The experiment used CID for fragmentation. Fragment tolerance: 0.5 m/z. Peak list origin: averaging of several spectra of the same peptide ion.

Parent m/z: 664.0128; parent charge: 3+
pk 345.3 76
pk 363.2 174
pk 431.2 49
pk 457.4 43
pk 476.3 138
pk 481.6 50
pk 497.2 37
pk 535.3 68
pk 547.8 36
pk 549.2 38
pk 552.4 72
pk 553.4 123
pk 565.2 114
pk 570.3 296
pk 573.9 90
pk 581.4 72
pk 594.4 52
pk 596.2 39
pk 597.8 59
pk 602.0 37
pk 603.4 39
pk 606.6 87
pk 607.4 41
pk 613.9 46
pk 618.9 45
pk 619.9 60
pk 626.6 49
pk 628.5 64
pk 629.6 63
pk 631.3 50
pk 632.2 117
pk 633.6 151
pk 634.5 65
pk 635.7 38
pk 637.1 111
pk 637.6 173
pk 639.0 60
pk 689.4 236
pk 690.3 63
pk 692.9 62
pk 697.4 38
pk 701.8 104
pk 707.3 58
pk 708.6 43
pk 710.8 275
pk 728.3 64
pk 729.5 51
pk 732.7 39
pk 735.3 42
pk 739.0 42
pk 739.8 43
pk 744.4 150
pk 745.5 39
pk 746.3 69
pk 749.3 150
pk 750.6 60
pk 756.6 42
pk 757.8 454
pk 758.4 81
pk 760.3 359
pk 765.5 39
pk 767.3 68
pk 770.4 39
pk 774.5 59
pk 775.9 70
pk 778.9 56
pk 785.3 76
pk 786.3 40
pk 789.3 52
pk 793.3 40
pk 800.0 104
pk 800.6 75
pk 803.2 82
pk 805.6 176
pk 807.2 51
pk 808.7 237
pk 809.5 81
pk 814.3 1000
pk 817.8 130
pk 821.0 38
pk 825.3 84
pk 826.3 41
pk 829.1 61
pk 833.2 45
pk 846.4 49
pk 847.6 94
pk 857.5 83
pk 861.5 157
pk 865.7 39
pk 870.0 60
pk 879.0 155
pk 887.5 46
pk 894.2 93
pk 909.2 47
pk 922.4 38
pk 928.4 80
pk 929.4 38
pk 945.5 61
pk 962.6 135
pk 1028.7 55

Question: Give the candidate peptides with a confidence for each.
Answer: ANGLTISQGWTTANVLESK
Estimated probability: 99%

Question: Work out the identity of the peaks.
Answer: 363.2 y3+ | 476.3 y4+ | 689.4 y6+ | 760.3 y7+ | 861.5 y8+ | 962.6 y9+ | 710.8 y13++ | 817.8 y15++ | 570.3 b6+ | 757.8 b15++ | 814.3 b16++ | 879.0 b17++ | 553.4 b6-NH3+ | 805.6 b16-H2O++ | 690.3 y6+ iso1

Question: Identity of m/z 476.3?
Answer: m/z 476.3 is y4+: the last 4 residues (LESK), charge 1+.

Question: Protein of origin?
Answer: Non-selective voltage-gated ion channel (por1, Q9P544), residues 64 to 82.

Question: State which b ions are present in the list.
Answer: b6, b15, b16 and b17.

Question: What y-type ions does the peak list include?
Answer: y3, y4, y6, y7, y8, y9, y13 and y15.